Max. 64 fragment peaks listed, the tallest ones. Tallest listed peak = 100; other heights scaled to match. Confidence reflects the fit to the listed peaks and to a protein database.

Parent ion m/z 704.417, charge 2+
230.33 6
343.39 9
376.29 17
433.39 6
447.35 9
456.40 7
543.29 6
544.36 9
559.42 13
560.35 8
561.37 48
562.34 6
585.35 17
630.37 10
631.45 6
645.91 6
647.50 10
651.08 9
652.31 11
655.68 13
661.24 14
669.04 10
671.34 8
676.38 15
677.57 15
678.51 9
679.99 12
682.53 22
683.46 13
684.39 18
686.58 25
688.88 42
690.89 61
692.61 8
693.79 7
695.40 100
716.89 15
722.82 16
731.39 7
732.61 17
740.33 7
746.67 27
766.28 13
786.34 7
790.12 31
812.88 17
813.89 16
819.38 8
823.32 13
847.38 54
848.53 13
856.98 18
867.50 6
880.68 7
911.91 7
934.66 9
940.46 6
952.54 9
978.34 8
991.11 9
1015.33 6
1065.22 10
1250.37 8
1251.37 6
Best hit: [TMT6plex]-LLEFN[Deamidated]QGK[TMT6plex] [99%]
Elemental formula: C59[13C]8H108N12[15N]2O18
Calculated monoisotopic mass: 1406.8175 Da
Explained intensity: 34%
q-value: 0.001
Protein match: Glycine--tRNA ligase (GARS1, P41250)
Residues: 311-318
Peak identities: b1 (343.39); y1 (376.29); y2 (433.39); b2 (456.40); y3-H2O (543.29); y3-NH3 (544.36); y3 (561.37); y3+i (562.34); b3 (585.35); y4 (676.38); precursor-H2O^2 (695.40); y5 (823.32); b5 (847.38); b5+i (848.53); y6 (952.54)

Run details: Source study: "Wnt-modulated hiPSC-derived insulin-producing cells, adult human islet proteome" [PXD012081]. Origin (species): Homo sapiens. Protease for the digest: trypsin. Fragmentation was carried out by CID, with Orbitrap Fusion as the instrument. Fragment masses are of low resolution, good to about 0.5 m/z.